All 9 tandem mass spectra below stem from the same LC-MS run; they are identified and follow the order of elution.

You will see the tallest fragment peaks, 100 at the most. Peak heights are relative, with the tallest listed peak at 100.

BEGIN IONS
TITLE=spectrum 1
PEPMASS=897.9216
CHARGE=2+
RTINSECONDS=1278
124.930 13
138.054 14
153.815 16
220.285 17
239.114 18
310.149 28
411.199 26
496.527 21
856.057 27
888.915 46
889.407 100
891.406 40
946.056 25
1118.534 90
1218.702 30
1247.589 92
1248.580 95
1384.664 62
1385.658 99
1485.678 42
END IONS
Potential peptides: {"ATHTHENIETAAENTR": "90%"}
Modifications: none
Molecular formula: C72H115N25O29
Monoisotopic mass: 1793.8293 Da
Taxon: Mytilus edulis
Peak assignments: 891.406 [y8], 1118.534 [y10], 1247.589 [y11], 1384.664 [y12], 1485.678 [y13], 310.149 [b3], 411.199 [b4], 888.915 [prec-H2O^2+], 889.407 [prec-NH3^2+], 239.114 [int. TH], 1385.658 [y12 isotope]

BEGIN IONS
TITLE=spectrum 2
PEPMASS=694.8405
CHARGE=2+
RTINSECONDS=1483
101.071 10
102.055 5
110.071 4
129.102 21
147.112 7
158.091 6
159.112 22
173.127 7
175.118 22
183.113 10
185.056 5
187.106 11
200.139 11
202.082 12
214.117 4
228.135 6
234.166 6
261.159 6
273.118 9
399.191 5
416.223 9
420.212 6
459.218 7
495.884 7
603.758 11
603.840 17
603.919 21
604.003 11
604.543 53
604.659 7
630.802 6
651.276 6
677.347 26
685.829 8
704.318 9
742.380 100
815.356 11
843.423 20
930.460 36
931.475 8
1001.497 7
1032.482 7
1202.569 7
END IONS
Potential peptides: {"SVSNASTPAGTPGSR": "99%"}
Modifications: none
Molecular formula: C55H93N19O23
Monoisotopic mass: 1387.6692 Da
Taxon: Mytilus edulis
Peak assignments: 175.118 [y1], 416.223 [y4], 742.380 [y8], 843.423 [y9], 930.460 [y10], 1001.497 [y11], 1202.569 [y13], 187.106 [b2], 459.218 [b5], 158.091 [y1-NH3], 159.112 [a2], 685.829 [prec-H2O^2+], 202.082 [int. SN], 273.118 [int. SNA]

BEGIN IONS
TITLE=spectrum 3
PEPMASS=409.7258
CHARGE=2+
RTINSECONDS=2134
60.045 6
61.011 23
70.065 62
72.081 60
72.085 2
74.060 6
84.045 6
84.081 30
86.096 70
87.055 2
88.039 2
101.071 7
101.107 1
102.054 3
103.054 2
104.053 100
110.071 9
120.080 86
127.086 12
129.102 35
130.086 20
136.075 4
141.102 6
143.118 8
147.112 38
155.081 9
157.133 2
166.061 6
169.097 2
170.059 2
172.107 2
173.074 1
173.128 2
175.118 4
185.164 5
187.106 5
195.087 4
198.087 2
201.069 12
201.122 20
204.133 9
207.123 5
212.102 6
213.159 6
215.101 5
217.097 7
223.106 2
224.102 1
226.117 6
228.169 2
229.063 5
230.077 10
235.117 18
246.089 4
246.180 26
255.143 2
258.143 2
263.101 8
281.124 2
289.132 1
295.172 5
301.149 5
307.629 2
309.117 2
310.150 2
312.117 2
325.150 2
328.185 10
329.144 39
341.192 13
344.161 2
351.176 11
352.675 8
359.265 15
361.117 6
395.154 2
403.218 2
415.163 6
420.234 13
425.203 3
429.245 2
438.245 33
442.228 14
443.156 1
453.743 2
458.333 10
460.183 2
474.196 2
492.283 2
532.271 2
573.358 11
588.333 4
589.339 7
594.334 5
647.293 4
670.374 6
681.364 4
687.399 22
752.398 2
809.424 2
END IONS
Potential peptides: {"MNDVIVK": "99%"}
Modifications: none
Molecular formula: C35H63N9O11S
Monoisotopic mass: 817.4368 Da
Peak assignments: 147.112 [y1], 246.180 [y2], 359.265 [y3], 458.333 [y4], 573.358 [y5], 687.399 [y6], 246.089 [b2], 361.117 [b3], 460.183 [b4], 129.102 [y1-H2O], 130.086 [y1-NH3], 228.169 [y2-H2O], 670.374 [y6-NH3], 229.063 [b2-NH3], 443.156 [b4-NH3], 328.185 [int. DVI], 329.144 [int. NDV], 442.228 [int. NDVI], 72.081 [imm(V)], 84.081 [imm(K-NH3)], 86.096 [imm(L/I)], 87.055 [imm(N)], 88.039 [imm(D)], 101.107 [imm(K)], 104.053 [imm(M)]

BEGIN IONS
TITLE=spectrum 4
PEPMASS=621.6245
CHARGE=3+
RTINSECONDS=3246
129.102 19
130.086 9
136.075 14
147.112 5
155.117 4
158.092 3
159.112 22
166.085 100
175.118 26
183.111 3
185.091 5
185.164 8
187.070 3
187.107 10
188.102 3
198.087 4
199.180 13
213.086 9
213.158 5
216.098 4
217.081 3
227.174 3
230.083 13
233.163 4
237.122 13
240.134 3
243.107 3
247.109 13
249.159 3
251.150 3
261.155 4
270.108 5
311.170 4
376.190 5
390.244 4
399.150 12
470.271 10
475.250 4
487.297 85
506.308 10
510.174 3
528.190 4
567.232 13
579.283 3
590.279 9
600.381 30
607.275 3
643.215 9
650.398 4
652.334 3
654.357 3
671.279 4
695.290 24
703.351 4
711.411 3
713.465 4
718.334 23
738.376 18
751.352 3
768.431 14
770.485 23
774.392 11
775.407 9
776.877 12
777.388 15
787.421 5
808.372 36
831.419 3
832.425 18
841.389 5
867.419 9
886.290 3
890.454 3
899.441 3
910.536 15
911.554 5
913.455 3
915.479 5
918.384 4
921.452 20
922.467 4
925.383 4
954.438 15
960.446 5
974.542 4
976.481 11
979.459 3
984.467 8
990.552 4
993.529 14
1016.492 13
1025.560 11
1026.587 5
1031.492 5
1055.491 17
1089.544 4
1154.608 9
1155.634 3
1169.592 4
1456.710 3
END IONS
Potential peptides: {"VM(ox)PDGEEDGM(ox)GIIPSKR": "99%"}
Modifications: oxidation on M2 and oxidation on M10
Molecular formula: C76H127N21O29S2
Monoisotopic mass: 1861.8550 Da
Taxon: Mytilus edulis
Peak assignments: 175.118 [y1], 390.244 [y3], 487.297 [y4], 600.381 [y5], 713.465 [y6], 770.485 [y7], 974.542 [y9], 247.109 [b2], 158.092 [y1-NH3], 470.271 [y4-NH3], 1154.608 [y11-CH4SO], 751.352 [y14-H2O^2+], 183.111 [b2-CH4SO], 270.108 [int. PDG], 399.150 [int. PDGE], 528.190 [int. PDGEE], 643.215 [int. PDGEED]

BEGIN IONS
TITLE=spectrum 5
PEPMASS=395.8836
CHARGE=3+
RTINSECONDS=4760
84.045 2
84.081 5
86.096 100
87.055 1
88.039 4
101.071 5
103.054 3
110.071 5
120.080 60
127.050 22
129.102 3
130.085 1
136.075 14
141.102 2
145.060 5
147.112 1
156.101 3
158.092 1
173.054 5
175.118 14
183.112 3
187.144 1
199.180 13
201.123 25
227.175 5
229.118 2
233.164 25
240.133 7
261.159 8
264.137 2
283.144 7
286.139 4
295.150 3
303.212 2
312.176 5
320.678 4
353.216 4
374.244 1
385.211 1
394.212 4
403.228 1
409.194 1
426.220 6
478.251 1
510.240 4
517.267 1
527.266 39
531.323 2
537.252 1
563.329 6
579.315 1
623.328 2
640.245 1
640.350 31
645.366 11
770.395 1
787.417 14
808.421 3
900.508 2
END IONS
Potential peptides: {"GDLLFLTNHR": "99%"}
Modifications: none
Molecular formula: C53H84N16O15
Monoisotopic mass: 1184.6302 Da
Taxon: Mytilus edulis
Peak assignments: 175.118 [y1], 312.176 [y2], 426.220 [y3], 527.266 [y4], 264.137 [y4^2+], 640.350 [y5], 320.678 [y5^2+], 787.417 [y6], 394.212 [y6^2+], 900.508 [y7], 173.054 [b2], 286.139 [b3], 158.092 [y1-NH3], 295.150 [y2-NH3], 409.194 [y3-NH3], 510.240 [y4-NH3], 623.328 [y5-NH3], 770.395 [y6-NH3], 385.211 [y6-H2O^2+], 145.060 [a2], 199.180 [int. LL-CO], 201.123 [int. DL-CO], 227.175 [int. LL], 229.118 [int. DL], 233.164 [int. LF-CO], 261.159 [int. LF], 374.244 [int. LLF], 86.096 [imm(L/I)], 87.055 [imm(N)], 88.039 [imm(D)], 110.071 [imm(H)], 120.080 [imm(F)]

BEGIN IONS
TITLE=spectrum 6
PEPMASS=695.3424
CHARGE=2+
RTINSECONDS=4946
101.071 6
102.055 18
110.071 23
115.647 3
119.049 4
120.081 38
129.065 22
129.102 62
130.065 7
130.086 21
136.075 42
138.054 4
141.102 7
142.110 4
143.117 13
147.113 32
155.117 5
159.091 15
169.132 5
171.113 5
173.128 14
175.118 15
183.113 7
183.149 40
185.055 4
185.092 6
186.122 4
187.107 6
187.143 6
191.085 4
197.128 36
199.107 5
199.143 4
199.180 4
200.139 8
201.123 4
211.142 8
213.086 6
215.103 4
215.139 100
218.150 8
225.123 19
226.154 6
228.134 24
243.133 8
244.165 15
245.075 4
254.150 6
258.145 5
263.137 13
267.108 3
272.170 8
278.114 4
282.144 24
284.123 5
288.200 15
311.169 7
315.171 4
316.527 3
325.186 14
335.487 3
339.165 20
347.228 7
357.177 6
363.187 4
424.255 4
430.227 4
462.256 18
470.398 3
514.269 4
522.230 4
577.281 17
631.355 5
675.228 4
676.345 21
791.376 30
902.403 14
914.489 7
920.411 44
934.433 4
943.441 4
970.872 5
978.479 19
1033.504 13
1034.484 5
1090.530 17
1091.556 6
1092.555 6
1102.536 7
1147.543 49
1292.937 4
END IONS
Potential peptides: {"EIGGLEDVDDTVK": "99%"}
Modifications: none
Molecular formula: C58H96N14O25
Monoisotopic mass: 1388.6671 Da
Taxon: Mytilus edulis
Peak assignments: 147.113 [y1], 347.228 [y3], 462.256 [y4], 577.281 [y5], 676.345 [y6], 791.376 [y7], 920.411 [y8], 1033.504 [y9], 1090.530 [y10], 1147.543 [y11], 243.133 [b2], 357.177 [b4], 129.102 [y1-H2O], 130.086 [y1-NH3], 902.403 [y8-H2O], 225.123 [b2-H2O], 282.144 [b3-H2O], 339.165 [b4-H2O], 102.055 [a1], 215.139 [a2], 143.117 [int. IG-CO], 171.113 [int. IG], 173.128 [int. TV-CO], 183.113 [int. TV-H2O], 187.107 [int. DV-CO], 201.123 [int. TV], 215.103 [int. DV], 228.134 [int. IGG], 245.075 [int. ED]

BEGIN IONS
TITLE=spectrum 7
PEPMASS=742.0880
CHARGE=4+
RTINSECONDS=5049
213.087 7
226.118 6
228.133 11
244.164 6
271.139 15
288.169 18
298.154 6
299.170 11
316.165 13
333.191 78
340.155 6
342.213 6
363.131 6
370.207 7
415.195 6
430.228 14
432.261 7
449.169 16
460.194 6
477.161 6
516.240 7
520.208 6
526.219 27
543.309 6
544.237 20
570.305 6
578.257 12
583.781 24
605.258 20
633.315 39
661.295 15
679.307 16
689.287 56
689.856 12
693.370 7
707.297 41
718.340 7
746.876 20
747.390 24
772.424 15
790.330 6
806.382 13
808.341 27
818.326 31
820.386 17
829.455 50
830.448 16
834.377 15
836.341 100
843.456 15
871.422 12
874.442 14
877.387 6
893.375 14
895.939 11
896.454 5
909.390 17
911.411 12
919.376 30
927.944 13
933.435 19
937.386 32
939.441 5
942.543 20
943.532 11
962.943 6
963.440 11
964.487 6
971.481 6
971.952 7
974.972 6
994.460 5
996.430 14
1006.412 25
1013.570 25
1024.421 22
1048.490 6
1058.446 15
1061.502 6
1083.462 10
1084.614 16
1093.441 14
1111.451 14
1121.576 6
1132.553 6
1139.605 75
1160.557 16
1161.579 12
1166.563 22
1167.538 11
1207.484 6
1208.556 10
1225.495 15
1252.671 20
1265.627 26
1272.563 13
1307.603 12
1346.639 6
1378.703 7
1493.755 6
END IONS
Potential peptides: {"EEREYETSSNTM(ox)NIVSDRDNFVWK": "99%"}
Modifications: oxidation on M12
Molecular formula: C125H189N35O47S
Monoisotopic mass: 2964.3196 Da
Peak assignments: 333.191 [y2], 432.261 [y3], 693.370 [y5], 964.487 [y7], 1166.563 [y9], 583.781 [y9^2+], 1265.627 [y10], 633.315 [y10^2+], 1378.703 [y11], 689.856 [y11^2+], 746.876 [y12^2+], 820.386 [y13^2+], 927.944 [y15^2+], 415.195 [b3], 544.237 [b4], 707.297 [b5], 836.341 [b6], 937.386 [b7], 1024.421 [b8], 1111.451 [b9], 1225.495 [b10], 316.165 [y2-NH3], 1061.502 [y8-H2O], 895.939 [y15-CH4SO^2+], 962.943 [y16-NH3^2+], 526.219 [b4-H2O], 689.287 [b5-H2O], 818.326 [b6-H2O], 919.376 [b7-H2O], 460.194 [b7-H2O^2+], 1006.412 [b8-H2O], 1093.441 [b9-H2O], 1207.484 [b10-H2O], 516.240 [a4], 679.307 [a5], 808.341 [a6], 909.390 [a7], 996.430 [a8], 1083.462 [a9], 228.133 [int. NI], 363.131 [int. NTM(ox)], 578.257 [int. EREY], 963.440 [y16-NH3^2+ isotope]

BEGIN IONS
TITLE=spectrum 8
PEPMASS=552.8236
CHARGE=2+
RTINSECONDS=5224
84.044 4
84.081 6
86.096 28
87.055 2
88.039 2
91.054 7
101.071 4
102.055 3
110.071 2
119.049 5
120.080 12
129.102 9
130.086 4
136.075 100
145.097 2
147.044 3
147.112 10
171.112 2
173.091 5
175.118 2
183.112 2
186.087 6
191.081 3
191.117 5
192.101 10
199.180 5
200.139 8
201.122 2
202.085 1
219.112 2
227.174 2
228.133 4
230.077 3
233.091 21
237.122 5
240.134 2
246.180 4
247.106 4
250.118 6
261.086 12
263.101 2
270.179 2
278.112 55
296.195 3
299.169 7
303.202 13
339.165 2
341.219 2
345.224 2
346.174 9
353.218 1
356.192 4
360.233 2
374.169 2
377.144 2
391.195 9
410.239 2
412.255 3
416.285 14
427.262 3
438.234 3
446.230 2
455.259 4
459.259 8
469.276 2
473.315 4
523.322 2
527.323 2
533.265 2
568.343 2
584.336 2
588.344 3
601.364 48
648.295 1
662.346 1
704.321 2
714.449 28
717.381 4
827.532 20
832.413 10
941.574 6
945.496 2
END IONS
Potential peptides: {"YNLIGQLGVK": "99%"}
Modifications: none
Molecular formula: C51H85N13O14
Monoisotopic mass: 1103.6339 Da
Peak assignments: 147.112 [y1], 246.180 [y2], 303.202 [y3], 416.285 [y4], 601.364 [y6], 714.449 [y7], 827.532 [y8], 941.574 [y9], 278.112 [b2], 391.195 [b3], 129.102 [y1-H2O], 130.086 [y1-NH3], 584.336 [y6-NH3], 261.086 [b2-NH3], 374.169 [b3-NH3], 250.118 [a2], 171.112 [int. IG], 186.087 [int. GQ], 199.180 [int. LI-CO], 200.139 [int. NL-CO], 227.174 [int. LI], 228.133 [int. NL], 270.179 [int. LGV], 299.169 [int. IGQ], 341.219 [int. NLI], 356.192 [int. GQLG], 412.255 [int. LIGQ], 84.044 [imm(Q-NH3)], 84.081 [imm(K-NH3)], 86.096 [imm(L/I)], 87.055 [imm(N)], 101.071 [imm(Q)], 136.075 [imm(Y)]

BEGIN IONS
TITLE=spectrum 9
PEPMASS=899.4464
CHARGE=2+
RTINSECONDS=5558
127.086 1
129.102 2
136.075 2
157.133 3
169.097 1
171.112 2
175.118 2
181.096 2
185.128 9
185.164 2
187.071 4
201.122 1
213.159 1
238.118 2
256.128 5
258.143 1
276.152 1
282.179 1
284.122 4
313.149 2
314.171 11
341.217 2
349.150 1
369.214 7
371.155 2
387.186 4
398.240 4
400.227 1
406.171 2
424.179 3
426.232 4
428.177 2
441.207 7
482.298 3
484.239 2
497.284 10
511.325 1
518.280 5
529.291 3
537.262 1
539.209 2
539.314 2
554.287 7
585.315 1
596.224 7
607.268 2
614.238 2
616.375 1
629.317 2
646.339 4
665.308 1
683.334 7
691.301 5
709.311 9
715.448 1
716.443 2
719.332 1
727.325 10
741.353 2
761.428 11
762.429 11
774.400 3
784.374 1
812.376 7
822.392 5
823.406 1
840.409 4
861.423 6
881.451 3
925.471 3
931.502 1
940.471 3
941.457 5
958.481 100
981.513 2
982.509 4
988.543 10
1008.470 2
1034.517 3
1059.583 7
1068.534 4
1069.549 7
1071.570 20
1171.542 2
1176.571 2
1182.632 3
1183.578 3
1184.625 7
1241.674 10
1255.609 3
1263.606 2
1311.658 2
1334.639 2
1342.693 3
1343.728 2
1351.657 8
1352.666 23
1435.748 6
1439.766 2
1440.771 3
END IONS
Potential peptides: {"DGEGPTGLIPSQQLEEK": "99%"}
Modifications: none
Molecular formula: C76H124N20O30
Monoisotopic mass: 1796.8792 Da
Peak assignments: 276.152 [y2], 518.280 [y4], 646.339 [y5], 774.400 [y6], 861.423 [y7], 958.481 [y8], 1071.570 [y9], 1241.674 [y11], 1439.766 [y13], 614.238 [b7], 727.325 [b8], 840.409 [b9], 129.102 [y1-H2O], 258.143 [y2-H2O], 387.186 [y3-H2O], 629.317 [y5-NH3], 940.471 [y8-H2O], 941.457 [y8-NH3], 539.209 [b6-H2O], 596.224 [b7-H2O], 709.311 [b8-H2O], 822.392 [b9-H2O], 1263.606 [b13-NH3], 171.112 [int. GL], 187.071 [int. GE], 238.118 [int. GPT-H2O], 256.128 [int. GPT], 284.122 [int. EGP], 313.149 [int. PSQ], 369.214 [int. PTGL], 426.232 [int. IPSQ], 441.207 [int. PSQQ], 482.298 [int. PTGLI], 683.334 [int. PSQQLE], 1440.771 [y13 isotope]

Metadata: The sample was prepared from Mytilus edulis. Experimental condition: material: digestive gland mitochondria; extract: phosphoprotein enrichment; treatment: normoxic control. Proteins were cut into peptides with trypsin. The mass spectrometer was Q Exactive.